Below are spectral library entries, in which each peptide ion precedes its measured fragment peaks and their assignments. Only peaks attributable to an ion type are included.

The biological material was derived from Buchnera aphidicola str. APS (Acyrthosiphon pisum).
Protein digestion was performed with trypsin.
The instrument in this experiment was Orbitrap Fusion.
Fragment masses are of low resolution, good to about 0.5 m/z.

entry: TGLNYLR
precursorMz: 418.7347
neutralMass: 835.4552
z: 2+
mz: [136.07, 141.10, 159.16, 175.11, 244.10, 271.19, 272.18, 288.22, 451.34, 565.39, 566.41, 678.44, 679.38, 735.49, 736.46]
intensity: [100, 12, 32, 87, 38, 21, 10, 21, 29, 99, 21, 35, 15, 69, 16]
assignment: ["immonium Y", "b2-H2O", "b2", "y1", "a3", "y2-NH3", "b3", "y2", "y3", "y4", "y4 iso1", "y5", "y5 iso1", "y6", "y6 iso1"]
Certainty: very strong

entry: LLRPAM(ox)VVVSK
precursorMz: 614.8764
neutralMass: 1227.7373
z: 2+
mz: [129.10, 147.19, 199.19, 216.15, 234.16, 333.20, 349.92, 383.21, 480.39, 531.39, 698.51, 797.52, 896.55, 897.42, 995.60, 1082.66]
intensity: [100, 65, 21, 26, 60, 32, 45, 21, 17, 17, 37, 39, 44, 17, 41, 20]
assignment: ["y1-H2O", "y1", "a2", "y2-H2O", "y2", "y3", "b6++", "b3", "b4", "y5", "b6", "b7", "b8", "b8 iso1", "b9", "b10"]
Certainty: very strong

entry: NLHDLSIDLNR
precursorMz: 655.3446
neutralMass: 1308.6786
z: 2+
mz: [110.22, 157.13, 175.12, 200.27, 347.30, 365.23, 402.27, 403.32, 473.34, 480.31, 517.33, 541.79, 575.35, 630.44, 646.64, 717.47, 718.45, 830.65, 831.63, 945.56, 946.54, 1082.72]
intensity: [21, 15, 37, 27, 30, 32, 43, 15, 21, 29, 16, 70, 35, 21, 21, 54, 17, 66, 26, 100, 24, 34]
assignment: ["immonium H", "y1-H2O", "y1", "a2", "b3-H2O", "b3", "y3", "y3 iso1", "y8++", "b4", "y4", "y9++", "b5-H2O", "y5", "precursor-H2O++", "y6", "y6 iso1", "y7", "y7 iso1", "y8", "y8 iso1", "y9"]
Certainty: very strong

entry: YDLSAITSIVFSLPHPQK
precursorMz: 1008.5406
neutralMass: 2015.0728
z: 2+
mz: [120.06, 251.07, 279.07, 354.19, 372.26, 391.98, 461.28, 479.39, 491.22, 509.32, 550.25, 606.37, 719.48, 953.70, 954.60, 1052.72, 1053.64, 1165.68, 1166.77, 1252.86, 1353.82, 1354.84]
intensity: [23, 23, 35, 26, 100, 40, 31, 26, 21, 24, 39, 79, 28, 67, 39, 64, 25, 36, 25, 45, 63, 35]
assignment: ["immonium F", "a2", "b2", "y3-H2O", "y3", "b3", "b4-H2O", "b4", "y4-H2O", "y4", "b5", "y5", "y6", "y8", "y8 iso1", "y9", "y9 iso1", "y10", "y10 iso1", "y11", "y12", "y12 iso1"]
Certainty: very strong

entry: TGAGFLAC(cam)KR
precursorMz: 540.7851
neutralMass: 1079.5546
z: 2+
mz: [120.09, 141.10, 157.14, 159.11, 175.20, 212.10, 269.20, 287.11, 426.33, 434.30, 517.28, 531.82, 534.39, 535.33, 647.40, 794.54, 851.54, 852.56, 922.58, 979.60]
intensity: [24, 16, 12, 68, 42, 14, 12, 12, 57, 11, 11, 64, 100, 12, 87, 34, 87, 23, 22, 17]
assignment: ["immonium F", "b2-H2O", "y1-H2O", "b2", "y1", "b3-H2O", "b4-H2O", "b4", "y7++", "b5", "y4-NH3", "precursor-H2O++", "y4", "y4 iso1", "y5", "y6", "y7", "y7 iso1", "y8", "y9"]
Certainty: very strong

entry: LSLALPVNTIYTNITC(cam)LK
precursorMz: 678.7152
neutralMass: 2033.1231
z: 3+
mz: [136.10, 173.09, 201.14, 367.28, 368.25, 385.21, 420.23, 480.35, 498.41, 521.34, 563.54, 849.49, 944.71, 1012.59, 1013.55]
intensity: [48, 23, 19, 65, 22, 35, 19, 24, 26, 42, 19, 32, 31, 100, 52]
assignment: ["immonium Y", "a2", "b2", "b4-H2O", "b4-H2O iso1", "b4", "y3", "b5-H2O", "b5", "y4", "y9++", "y7", "b17++", "y8", "y8 iso1"]
Certainty: very strong